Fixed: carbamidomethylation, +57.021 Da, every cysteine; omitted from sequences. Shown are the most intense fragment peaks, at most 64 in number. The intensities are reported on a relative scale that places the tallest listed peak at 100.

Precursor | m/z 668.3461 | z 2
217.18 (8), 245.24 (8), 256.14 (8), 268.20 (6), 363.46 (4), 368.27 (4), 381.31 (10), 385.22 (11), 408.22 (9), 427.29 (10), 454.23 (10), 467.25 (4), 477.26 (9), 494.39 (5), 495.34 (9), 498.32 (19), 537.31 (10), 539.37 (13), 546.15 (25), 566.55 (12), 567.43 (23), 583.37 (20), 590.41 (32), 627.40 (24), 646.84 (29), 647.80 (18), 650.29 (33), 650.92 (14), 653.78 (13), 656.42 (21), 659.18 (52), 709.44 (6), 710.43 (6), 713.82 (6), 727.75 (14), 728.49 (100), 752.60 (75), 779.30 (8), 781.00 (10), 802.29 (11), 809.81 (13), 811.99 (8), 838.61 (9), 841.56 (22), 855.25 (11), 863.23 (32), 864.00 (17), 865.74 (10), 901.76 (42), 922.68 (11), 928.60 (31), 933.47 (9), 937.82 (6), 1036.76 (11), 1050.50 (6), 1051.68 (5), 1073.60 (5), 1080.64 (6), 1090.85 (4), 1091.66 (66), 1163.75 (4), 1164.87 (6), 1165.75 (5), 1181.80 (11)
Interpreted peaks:
- 256.14: y2 +AR(+10.01)
- 385.22: y3 +E
- 498.32: y4 +I
- 627.40: y5 +E
- 728.49: y6 +T
- 841.56: y7 +I
- 928.60: y8 +S
- 1091.66: y9 +Y
- 245.24: b2 +MI
- 408.22: b3 +Y
- 495.34: b4 +S
- 709.44: b6 +IT
- 838.61: b7 +E
- 1080.64: b9 +IE
- 368.27: y3-NH3
- 1073.60: y9-H2O
- 477.26: b4-H2O
- 590.41: b5-H2O
- 933.47: b8-H2O
- 217.18: a2
- 467.25: a4
- 659.18: p-H2O++
Top hit: MIYSITEIEAR(+10.01) - very strong
Calculated mass: 1334.6780 Da; Bond coverage: 8 of 10; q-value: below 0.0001; Protein's organism: Staphylococcus aureus; Measured neutral mass: 1334.678 Da

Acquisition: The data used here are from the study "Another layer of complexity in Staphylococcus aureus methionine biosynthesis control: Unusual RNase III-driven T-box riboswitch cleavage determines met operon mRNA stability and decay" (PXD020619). The sample was obtained from Staphylococcus aureus subsp. aureus str. Newman. Sample details: strain: Newman; material: cells; medium: chemically defined medium without methionine; treatment: methionine addition after methionine deprivation; dose: 10 mM methionine. The sample was digested using trypsin. Expect fragment mass errors of up to 0.5 m/z.